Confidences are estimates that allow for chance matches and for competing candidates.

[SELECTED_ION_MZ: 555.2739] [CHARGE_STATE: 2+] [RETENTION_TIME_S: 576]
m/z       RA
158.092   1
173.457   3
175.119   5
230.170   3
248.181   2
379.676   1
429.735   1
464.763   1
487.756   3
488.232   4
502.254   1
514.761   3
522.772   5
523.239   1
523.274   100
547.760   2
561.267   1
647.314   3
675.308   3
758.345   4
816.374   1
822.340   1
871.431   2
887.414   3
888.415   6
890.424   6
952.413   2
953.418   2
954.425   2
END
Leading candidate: (+229.16)-GNC(+57.02)NM(+15.99)LR (very likely)
Modified residues: a TMT 6/10/11-plex tag on the N-terminus, carbamidomethylation on C3 and oxidation on M5
Precursor error: +1.1 ppm
Matched intensity: 72%
Organism: Homo sapiens
Order not fixed by the main ion series: G1-C3
Ions assigned: 523.274 -> prec-CH4SO++, 175.119 -> y1, 758.345 -> b5-CH4SO, 675.308 -> b4, 647.314 -> a4, 230.170 -> intact tag, 871.431 -> b6-CH4SO, 822.340 -> b5, 158.092 -> y1-NH3, 561.267 -> b3

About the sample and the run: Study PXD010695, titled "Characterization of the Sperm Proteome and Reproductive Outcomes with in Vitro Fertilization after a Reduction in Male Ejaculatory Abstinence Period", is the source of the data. The material is from Homo sapiens. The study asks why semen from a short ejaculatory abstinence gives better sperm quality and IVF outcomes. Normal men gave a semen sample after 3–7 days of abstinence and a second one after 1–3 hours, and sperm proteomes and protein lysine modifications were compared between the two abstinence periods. Conditions of this sample: material: sperm from semen; clinical group: normal. enzyme=trypsin. MS instrument: Orbitrap Fusion | fragmentation: HCD.